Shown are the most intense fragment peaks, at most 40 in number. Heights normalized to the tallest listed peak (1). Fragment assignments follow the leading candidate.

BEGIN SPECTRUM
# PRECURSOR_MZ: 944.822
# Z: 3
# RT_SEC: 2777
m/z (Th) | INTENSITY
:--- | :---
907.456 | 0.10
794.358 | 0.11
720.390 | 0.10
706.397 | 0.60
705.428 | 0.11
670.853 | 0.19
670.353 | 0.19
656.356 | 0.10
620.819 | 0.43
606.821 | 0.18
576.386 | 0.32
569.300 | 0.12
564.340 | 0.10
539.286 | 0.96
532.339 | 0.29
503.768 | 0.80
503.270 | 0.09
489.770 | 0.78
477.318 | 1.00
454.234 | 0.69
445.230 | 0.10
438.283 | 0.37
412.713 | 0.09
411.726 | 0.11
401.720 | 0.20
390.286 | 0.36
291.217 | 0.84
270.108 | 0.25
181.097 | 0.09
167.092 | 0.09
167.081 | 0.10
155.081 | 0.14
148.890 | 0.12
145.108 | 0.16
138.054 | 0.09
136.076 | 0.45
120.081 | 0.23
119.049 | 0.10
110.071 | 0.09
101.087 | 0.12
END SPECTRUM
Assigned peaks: 291.217 [y1], 390.286 [y2], 477.318 [y3], 576.386 [y4], 705.428 [y5], 569.300 [y9 2+], 532.339 [b2], 907.456 [b6], 454.234 [b6 2+], 503.768 [b7 2+], 539.286 [b8 2+], 620.819 [b9 2+], 670.353 [b10 2+], 445.230 [b6-H2O 2+], 155.081 [internal PG], 270.108 [internal PGD], 136.076 [imm(Y)], 145.108 [tag ion], 670.853 [b10 2+ M+1]
Peptide: [iTRAQ4plex]-K[iTRAQ4plex]DGSC[Propionamide]GVAYVVQEPGDYEVSVK[iTRAQ4plex]
ID confidence: 0.70
Next best: -
Measured neutral mass: 2831.444 Da

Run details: The biological material was derived from Homo sapiens. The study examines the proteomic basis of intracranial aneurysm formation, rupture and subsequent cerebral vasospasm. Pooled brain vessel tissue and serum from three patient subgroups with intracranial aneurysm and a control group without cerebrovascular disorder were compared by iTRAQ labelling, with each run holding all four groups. The protein sample was treated with trypsin for digestion. The peptide ions were fragmented by HCD; the mass spectrometer was LTQ Orbitrap.